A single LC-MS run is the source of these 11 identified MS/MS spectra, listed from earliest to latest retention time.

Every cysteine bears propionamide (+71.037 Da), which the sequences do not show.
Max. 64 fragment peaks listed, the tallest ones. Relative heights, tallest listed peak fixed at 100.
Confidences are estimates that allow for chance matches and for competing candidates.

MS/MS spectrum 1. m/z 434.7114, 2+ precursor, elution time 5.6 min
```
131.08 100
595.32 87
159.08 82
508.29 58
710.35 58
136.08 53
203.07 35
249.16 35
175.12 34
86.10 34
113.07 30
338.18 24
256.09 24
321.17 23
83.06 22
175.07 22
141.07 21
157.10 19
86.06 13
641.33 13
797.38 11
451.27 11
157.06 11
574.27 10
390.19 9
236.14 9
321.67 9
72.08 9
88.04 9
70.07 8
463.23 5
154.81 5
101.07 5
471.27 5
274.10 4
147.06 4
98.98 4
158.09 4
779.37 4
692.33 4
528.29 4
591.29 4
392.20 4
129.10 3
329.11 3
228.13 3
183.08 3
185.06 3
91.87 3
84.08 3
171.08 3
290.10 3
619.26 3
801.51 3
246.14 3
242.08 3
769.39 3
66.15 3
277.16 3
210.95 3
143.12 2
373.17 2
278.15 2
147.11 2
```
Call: ASDSGLYR (confident)
Modified residues: none | Monoisotopic mass: 867.4086 Da | Cleavages seen: 7 of 7 | Protein match: Neurocan core protein (NCAN, O14594) | Location: 132-139 | Organism: Homo sapiens
Labelled peaks: L/I immonium 86.10, D immonium 88.04, a2 131.08, Y immonium 136.08, b2-H2O 141.07, y1-NH3 158.09, b2 159.08, internal SD-CO 175.07, y1 175.12, internal SD-H2O 185.06, internal SD 203.07, internal LY-CO 249.16, b3-H2O 256.09, b3 274.10, internal LY 277.16, internal SDS 290.10, y2 338.18, internal DSGL 373.17, y7-H2O²⁺ 390.19, y3 451.27, y4 508.29, y5 595.32, y6-H2O 692.33, y6 710.35, y7-H2O 779.37, y7 797.38

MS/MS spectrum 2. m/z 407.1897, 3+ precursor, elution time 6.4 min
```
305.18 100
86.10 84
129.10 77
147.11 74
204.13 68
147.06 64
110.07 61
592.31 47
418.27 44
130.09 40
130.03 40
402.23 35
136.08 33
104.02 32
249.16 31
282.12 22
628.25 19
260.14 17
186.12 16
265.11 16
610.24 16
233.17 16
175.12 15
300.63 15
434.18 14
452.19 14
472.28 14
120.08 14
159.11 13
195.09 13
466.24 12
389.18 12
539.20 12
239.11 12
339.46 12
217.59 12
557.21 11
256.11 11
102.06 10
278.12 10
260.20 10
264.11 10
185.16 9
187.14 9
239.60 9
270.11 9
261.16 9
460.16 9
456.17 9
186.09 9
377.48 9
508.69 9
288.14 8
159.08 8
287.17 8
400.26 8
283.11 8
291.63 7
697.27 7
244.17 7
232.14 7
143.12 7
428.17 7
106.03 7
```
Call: SGHCTACLTGK (confident)
Modified residues: only the fixed ones | Monoisotopic mass: 1218.5485 Da | Cleavages seen: 8 of 10 | Protein match: Amidophosphoribosyltransferase (PPAT, Q06203) | Location: 500-510 | Organism: Homo sapiens
Labelled peaks: L/I immonium 86.10, H immonium 110.07, y1-H2O 129.10, y1-NH3 130.09, y1 147.11, internal TG 159.08, y2-H2O 186.12, internal GH 195.09, y2 204.13, internal CL-CO 260.14, b3-H2O 264.11, b5-H2O²⁺ 270.11, b3 282.12, y3-H2O 287.17, internal CL 288.14, y3 305.18, internal CLT 389.18, y4-H2O 400.26, y4 418.27, b4 456.17, b5-H2O 539.20, b5 557.21, y5 592.31, b6-H2O 610.24, b6 628.25

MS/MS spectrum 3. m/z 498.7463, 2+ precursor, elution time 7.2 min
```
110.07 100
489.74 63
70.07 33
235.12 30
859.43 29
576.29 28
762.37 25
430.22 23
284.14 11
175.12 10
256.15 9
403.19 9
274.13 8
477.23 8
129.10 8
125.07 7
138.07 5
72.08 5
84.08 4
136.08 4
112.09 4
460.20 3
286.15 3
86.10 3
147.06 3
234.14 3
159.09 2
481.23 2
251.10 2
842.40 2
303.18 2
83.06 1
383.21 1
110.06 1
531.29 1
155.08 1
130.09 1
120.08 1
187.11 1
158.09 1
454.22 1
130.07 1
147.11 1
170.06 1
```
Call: HPWVCQR (confident)
Modified residues: only the fixed ones | Monoisotopic mass: 995.4760 Da | Cleavages seen: 6 of 6
Labelled peaks: P immonium 70.07, V immonium 72.08, H immonium 110.07, R-NH3 immonium 112.09, y1-NH3 158.09, W immonium 159.09, y1 175.12, b2 235.12, internal PW-CO 256.15, internal PW 284.14, y2-NH3 286.15, y2 303.18, internal PWV 383.21, b3-H2O 403.19, y6²⁺ 430.22, y3-NH3 460.20, y3 477.23, precursor-H2O²⁺ 489.74, y4 576.29, y5 762.37, y6-NH3 842.40, y6 859.43

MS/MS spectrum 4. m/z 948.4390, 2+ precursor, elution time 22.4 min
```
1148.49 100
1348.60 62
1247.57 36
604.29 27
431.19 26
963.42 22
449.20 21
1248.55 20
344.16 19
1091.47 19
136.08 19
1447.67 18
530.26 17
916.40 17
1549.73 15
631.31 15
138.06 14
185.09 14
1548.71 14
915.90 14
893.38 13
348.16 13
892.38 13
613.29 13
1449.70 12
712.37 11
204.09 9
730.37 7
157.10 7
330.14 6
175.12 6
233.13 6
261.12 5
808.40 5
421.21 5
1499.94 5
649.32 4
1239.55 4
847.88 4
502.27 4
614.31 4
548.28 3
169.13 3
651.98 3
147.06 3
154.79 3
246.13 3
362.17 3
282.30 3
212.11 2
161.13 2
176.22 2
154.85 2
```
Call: SPYTVTVGQACNPSACR (confident)
Modified residues: only the fixed ones | Monoisotopic mass: 1894.8666 Da | Cleavages seen: 11 of 16 | Protein match: Filamin-A (FLNA, P21333) | Location: 468-484 | Organism: Homo sapiens
Labelled peaks: Y immonium 136.08, a2 157.10, y1 175.12, b2 185.09, internal PY-CO 233.13, internal PY 261.12, b3-H2O 330.14, internal PYT-H2O 344.16, b3 348.16, internal PYT 362.17, a4 421.21, b4-H2O 431.19, b4 449.20, b5-H2O 530.26, b5 548.28, y5 604.29, b6-H2O 631.31, b6 649.32, b7-H2O 730.37, y15-NH3²⁺ 847.88, y7 892.38, y7 isotope 893.38, y8 963.42, y9 1091.47, y10 1148.49, y11 1247.57, y12 1348.60, y13 1447.67, y14 1548.71

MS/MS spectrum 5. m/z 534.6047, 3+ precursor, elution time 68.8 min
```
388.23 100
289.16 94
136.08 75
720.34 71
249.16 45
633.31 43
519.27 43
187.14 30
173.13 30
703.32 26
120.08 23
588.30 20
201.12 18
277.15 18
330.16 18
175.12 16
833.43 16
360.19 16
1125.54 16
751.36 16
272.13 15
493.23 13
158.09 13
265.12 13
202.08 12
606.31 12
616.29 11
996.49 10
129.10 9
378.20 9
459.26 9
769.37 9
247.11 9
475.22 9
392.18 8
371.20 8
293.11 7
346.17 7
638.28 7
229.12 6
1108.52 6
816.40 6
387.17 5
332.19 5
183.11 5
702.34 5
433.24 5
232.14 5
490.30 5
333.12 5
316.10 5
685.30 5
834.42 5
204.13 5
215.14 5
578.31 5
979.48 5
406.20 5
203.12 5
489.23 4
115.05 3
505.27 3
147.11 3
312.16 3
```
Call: LYTVEYLSNMVGGR (confident)
Modified residues: none | Monoisotopic mass: 1600.7919 Da | Cleavages seen: 12 of 13 | Protein match: Bleomycin hydrolase (BLMH, Q13867) | Location: 283-296 | Organism: Homo sapiens
Labelled peaks: internal GG 115.05, Y immonium 136.08, y1-NH3 158.09, internal TV-CO 173.13, y1 175.12, internal TV-H2O 183.11, internal TV 201.12, internal SN 202.08, internal VE 229.12, y2 232.14, internal YT-H2O 247.11, a2 249.16, internal YT 265.12, y3-NH3 272.13, b2 277.15, y3 289.16, internal EY 293.11, internal TVE-H2O 312.16, internal TVE 330.16, internal SNM 333.12, b3-H2O 360.19, y4-NH3 371.20, b3 378.20, y4 388.23, internal VEY 392.18, internal EYL 406.20, b4-H2O 459.26, internal YTVE 493.23, y5 519.27, b5-H2O 588.30, b5 606.31, y6-NH3 616.29, y6 633.31, y7-H2O 702.34, y7-NH3 703.32, y7 720.34, b6-H2O 751.36, b6 769.37, y8-NH3 816.40, y8 833.43, y9 996.49, y10-NH3 1108.52, y10 1125.54

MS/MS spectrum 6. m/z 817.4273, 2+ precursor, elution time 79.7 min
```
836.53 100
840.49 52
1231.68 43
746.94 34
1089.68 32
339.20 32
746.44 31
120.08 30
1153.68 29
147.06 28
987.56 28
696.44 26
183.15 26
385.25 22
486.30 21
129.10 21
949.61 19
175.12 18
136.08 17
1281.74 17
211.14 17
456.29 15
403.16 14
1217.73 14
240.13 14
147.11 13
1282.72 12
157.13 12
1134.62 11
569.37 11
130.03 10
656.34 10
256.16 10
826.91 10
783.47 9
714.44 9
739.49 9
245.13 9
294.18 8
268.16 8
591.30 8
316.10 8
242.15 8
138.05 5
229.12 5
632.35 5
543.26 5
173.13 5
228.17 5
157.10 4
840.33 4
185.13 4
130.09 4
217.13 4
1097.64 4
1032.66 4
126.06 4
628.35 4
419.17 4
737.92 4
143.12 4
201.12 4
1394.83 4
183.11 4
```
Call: LDCPFFGSPIPTLR (confident)
Modified residues: only the fixed ones | Monoisotopic mass: 1632.8334 Da | Cleavages seen: 9 of 13 | Protein match: Neurofascin (NFASC, O94856) | Location: 450-463 | Organism: Homo sapiens
Labelled peaks: F immonium 120.08, y1 175.12, a2 201.12, b2 229.12, b3 403.16, internal CPF 419.17, y4 486.30, y6 696.44, y7 783.47, y8 840.49, y9 987.56, y10 1134.62, y11 1231.68
Looks chimeric with: AAPLQGM[Oxidation]LPGLLAPLR (2+, m/z 817.48): b3 240.13, y3 385.25, y4 456.29, y5 569.37, y8 836.53, y9 949.61

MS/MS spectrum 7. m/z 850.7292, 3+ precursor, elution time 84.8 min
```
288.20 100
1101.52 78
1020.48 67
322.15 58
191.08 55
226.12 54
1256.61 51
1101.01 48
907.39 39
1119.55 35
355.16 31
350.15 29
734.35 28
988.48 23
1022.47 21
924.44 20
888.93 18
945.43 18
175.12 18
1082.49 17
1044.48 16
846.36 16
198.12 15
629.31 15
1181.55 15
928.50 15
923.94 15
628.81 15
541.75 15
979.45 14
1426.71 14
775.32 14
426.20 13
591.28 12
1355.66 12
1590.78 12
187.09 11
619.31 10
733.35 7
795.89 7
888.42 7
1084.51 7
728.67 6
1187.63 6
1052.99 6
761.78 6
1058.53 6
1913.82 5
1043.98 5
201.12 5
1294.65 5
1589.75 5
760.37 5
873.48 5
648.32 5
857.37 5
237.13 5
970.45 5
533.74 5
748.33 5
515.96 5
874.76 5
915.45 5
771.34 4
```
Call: YWPQEAGEYAVHVLCNSEDIR (confident)
Modified residues: only the fixed ones | Monoisotopic mass: 2549.1645 Da | Cleavages seen: 15 of 20 | Protein match: Filamin-A (FLNA, P21333) | Location: 635-655 | Organism: Homo sapiens
Labelled peaks: y1 175.12, internal PQ-CO 198.12, internal PQ 226.12, internal VH 237.13, y2 288.20, a2 322.15, b2 350.15, internal PQE 355.16, internal PQEA 426.20, y5 619.31, y10²⁺ 628.81, y10²⁺ isotope 629.31, y6 733.35, y19³⁺ 734.35, y15²⁺ 888.42, y7 907.39, y16²⁺ 923.94, y16²⁺ isotope 924.44, y17-H2O²⁺ 979.45, y17²⁺ 988.48, y8 1020.48, y18-NH3²⁺ 1043.98, y19²⁺ 1101.01, y9-H2O 1101.52, y9 1119.55, y10 1256.61, y11 1355.66, y12 1426.71, y13 1589.75

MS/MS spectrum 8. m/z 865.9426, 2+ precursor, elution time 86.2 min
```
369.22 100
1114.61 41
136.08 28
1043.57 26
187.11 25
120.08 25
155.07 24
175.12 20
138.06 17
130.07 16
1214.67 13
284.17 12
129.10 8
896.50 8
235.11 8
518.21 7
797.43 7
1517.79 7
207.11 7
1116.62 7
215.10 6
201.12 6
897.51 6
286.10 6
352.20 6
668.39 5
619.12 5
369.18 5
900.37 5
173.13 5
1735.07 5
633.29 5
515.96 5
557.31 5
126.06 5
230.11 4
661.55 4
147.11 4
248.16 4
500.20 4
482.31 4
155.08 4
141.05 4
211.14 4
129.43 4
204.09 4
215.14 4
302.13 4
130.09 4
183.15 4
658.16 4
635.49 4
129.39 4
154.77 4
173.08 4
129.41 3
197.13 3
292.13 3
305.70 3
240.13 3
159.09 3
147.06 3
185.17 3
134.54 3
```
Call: DVSDTVAFVEWIPPR (confident)
Modified residues: none | Monoisotopic mass: 1729.8675 Da | Cleavages seen: 11 of 14 | Protein match: Tenascin-R (TNR, Q92752) | Location: 514-528 | Organism: Homo sapiens
Labelled peaks: F immonium 120.08, W immonium 159.09, internal TV-CO 173.13, y1 175.12, internal IP-CO 183.15, a2 187.11, internal TV 201.12, internal IP 211.14, b2 215.10, b3 302.13, y3-NH3 352.20, y3 369.22, y4 482.31, b5-H2O 500.20, b5 518.21, y5 668.39, y6 797.43, y7 896.50, y8 1043.57, y9 1114.61

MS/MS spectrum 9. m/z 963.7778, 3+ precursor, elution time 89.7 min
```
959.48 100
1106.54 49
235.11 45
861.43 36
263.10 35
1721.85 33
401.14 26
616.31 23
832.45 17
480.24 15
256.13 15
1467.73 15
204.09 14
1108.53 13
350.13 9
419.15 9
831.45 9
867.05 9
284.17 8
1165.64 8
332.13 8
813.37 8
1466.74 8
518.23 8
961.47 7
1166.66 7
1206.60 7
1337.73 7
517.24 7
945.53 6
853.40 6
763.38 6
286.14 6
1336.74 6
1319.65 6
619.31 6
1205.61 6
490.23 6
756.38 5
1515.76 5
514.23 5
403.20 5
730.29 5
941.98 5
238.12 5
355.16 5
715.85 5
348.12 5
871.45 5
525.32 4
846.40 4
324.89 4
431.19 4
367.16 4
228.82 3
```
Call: DFSSVEGVSMEPGTFNVFPCYQLHK (fairly confident)
Modified residues: only the fixed ones | Monoisotopic mass: 2888.3150 Da | Cleavages seen: 10 of 24 | Protein match: Collagen alpha-1(XIV) chain (COL14A1, Q05707) | Location: 1242-1266 | Organism: Homo sapiens
Labelled peaks: a2 235.11, internal PGT-H2O 238.12, internal PGT 256.13, b2 263.10, y2 284.17, internal VEG 286.14, b3-H2O 332.13, internal SME 348.12, b3 350.13, internal PGTF 403.20, b4-H2O 419.15, y7²⁺ 480.24, internal PGTFN 517.24, b5-H2O 518.23, y4 525.32, internal PGTFNV 616.31, internal PCYQLH 813.37, y14²⁺ 861.43, y7 959.48, y8 1106.54, y9 1205.61, y10 1319.65, y11 1466.74, y14 1721.85

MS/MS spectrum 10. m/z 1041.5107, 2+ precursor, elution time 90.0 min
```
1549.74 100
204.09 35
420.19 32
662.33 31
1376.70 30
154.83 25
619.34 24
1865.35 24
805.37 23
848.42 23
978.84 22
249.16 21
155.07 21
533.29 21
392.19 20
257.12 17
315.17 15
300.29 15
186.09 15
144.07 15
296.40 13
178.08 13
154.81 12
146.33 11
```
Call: GAGAYICGEETALIESIEGK (fairly confident)
Modified residues: only the fixed ones | Monoisotopic mass: 2080.9987 Da | Cleavages seen: 5 of 19 | Protein match: NADH dehydrogenase [ubiquinone] flavoprotein 1, mitochondrial (NDUFV1, P49821) | Location: 200-219 | Organism: Homo sapiens
Labelled peaks: b3 186.09, b4 257.12, y3-H2O 315.17, a5 392.19, b5 420.19, y5 533.29, y6 662.33, b15 1549.74

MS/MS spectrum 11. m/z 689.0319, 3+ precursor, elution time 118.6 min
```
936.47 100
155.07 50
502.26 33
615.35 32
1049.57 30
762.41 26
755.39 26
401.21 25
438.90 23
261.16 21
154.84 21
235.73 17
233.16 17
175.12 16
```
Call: LFGASCPVAVLSSFLTPER (fairly confident)
Modified residues: only the fixed ones | Monoisotopic mass: 2064.0714 Da | Cleavages seen: 8 of 18 | Protein match: Alpha-mannosidase 2C1 (MAN2C1, Q9NTJ4) | Location: 35-53 | Organism: Homo sapiens
Labelled peaks: y1 175.12, a2 233.16, b2 261.16, y3 401.21, y4 502.26, y5 615.35, y6 762.41, y8 936.47, y9 1049.57

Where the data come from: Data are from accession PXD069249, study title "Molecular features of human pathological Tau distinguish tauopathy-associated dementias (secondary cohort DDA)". The sample analysed here came from Homo sapiens. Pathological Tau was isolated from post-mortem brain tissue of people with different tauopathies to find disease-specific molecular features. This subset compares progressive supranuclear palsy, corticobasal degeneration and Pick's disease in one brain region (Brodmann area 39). Peptides were generated by digestion with trypsin. Spectra were acquired by HCD fragmentation; the instrument was Q Exactive HF.